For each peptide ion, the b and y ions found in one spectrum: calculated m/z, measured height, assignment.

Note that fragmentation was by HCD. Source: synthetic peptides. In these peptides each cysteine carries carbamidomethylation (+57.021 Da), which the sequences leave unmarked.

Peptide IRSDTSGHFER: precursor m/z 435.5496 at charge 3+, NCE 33
175.119 360 y1
226.119 10 y3^2
236.629 10 b4^2
270.192 40 b2
294.648 380 y4^2
304.162 160 y2
323.159 100 y5^2
357.224 10 b3
366.675 70 y6^2
417.199 80 y7^2
427.709 70 b8^2
451.230 999 y3
472.251 380 b4
518.228 40 y9^2
565.765 20 b10^2
573.299 130 b5
588.289 260 y4
596.279 20 y10^2
645.310 210 y5
660.331 80 b6
717.353 609 b7
732.342 90 y6
833.390 30 y7
854.411 30 b8

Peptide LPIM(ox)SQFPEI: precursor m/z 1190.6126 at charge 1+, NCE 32
211.144 360 b2
324.228 200 b3
471.264 719 b4
505.266 490 y4
558.296 310 b5
686.354 999 b6
833.423 859 b7
1059.518 120 b9
1077.529 80 y9

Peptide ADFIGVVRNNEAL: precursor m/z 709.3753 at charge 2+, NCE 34
132.102 90 y1
187.071 100 b2
203.139 70 y2
334.140 370 b3
447.224 20 b4
504.245 40 b5
603.314 30 b6
716.369 140 y6
815.437 270 y7
914.505 120 y8
971.527 999 y9
972.526 310 b9
1084.611 160 y10
1086.569 20 b10
1215.612 60 b11
1231.679 30 y11
1286.649 20 b12

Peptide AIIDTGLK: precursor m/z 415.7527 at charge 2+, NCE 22
147.113 10 y1
185.128 280 b2
298.213 10 b3
323.692 50 y6^2
380.234 40 y7^2
418.266 70 y4
533.293 150 y5
646.377 999 y6
759.461 20 y7

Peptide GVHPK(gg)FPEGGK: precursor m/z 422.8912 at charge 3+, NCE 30
147.113 60 y1
157.097 30 b2
204.134 60 y2
244.129 360 y5^2
261.156 410 y3
294.156 370 b3
317.177 30 b5^2
317.663 20 y6^2
390.198 200 y4
390.711 30 b6^2
391.209 50 b4
439.238 10 b7^2
487.251 999 y5
555.788 60 y9^2
605.322 30 y10^2
633.347 100 b5
634.320 120 y6
780.415 70 b6
876.457 20 y7
973.510 20 y8

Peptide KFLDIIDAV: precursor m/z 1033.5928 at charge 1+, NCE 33
118.086 20 y1
189.123 30 y2
276.171 130 b2
304.150 20 y3
389.255 380 b3
417.234 20 y4
504.282 829 b4
617.366 999 b5
645.345 20 y6
730.450 500 b6
758.429 10 y7
845.477 400 b7
916.514 230 b8

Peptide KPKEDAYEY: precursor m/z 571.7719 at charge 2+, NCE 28
182.081 799 y1
226.155 90 b2
311.124 170 y2
354.250 30 b3
416.714 160 b7^2
474.187 30 y3
481.235 899 b8^2
483.293 30 b4
507.724 20 y8^2
598.320 60 b5
669.357 260 b6
832.420 949 b7
917.389 60 y7
961.463 999 b8
1014.441 200 y8

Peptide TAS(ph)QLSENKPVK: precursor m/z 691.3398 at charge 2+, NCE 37
147.113 320 y1
173.092 240 b2
246.181 100 y2
340.090 30 b3
343.234 709 y3
401.227 20 y7^2
457.769 50 y8^2
471.329 130 y4
521.798 40 y9^2
585.372 160 y5
714.414 160 y6
801.446 999 y7
914.531 480 y8
1042.589 80 y9